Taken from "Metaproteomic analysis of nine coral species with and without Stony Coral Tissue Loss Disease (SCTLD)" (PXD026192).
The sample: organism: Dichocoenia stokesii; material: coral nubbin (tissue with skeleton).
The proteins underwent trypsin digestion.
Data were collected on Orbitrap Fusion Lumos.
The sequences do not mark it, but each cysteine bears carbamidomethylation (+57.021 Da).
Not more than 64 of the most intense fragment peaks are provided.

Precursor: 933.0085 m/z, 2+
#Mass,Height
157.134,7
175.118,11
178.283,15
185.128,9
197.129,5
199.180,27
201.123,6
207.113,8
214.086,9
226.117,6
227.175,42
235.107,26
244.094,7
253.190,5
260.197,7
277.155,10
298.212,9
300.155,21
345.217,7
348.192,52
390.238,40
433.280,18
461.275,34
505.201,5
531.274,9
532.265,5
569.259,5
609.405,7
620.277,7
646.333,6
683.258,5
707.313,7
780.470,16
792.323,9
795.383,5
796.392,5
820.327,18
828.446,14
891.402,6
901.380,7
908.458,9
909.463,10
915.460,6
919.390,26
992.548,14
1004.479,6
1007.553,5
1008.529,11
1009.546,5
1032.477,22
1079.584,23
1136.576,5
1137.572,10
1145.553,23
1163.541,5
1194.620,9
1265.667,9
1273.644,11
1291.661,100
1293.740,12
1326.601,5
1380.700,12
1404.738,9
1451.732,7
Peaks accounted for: {"a2": 199.180, "b2": 227.175, "y2": 260.197, "int. IYA": 348.192, "b3": 390.238, "a4": 433.280, "b4": 461.275, "y5": 609.405, "int. PDGNHV": 620.277, "y12(2+)": 646.333, "y7": 780.470, "y9": 992.548, "y10": 1079.584, "y11": 1194.620, "y12-H2O": 1273.644, "y12": 1291.661, "y13": 1404.738}
Leading candidate: IIYALPDSPDGNHVLLK
Posterior probability: 99%
Elemental formula: C86H137N21O25
Precursor mass error: -3.8 ppm
Matched intensity: 49%
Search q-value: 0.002
Stretches of unproven order: P9-D10, G11-N12, H13-L15, L16-K17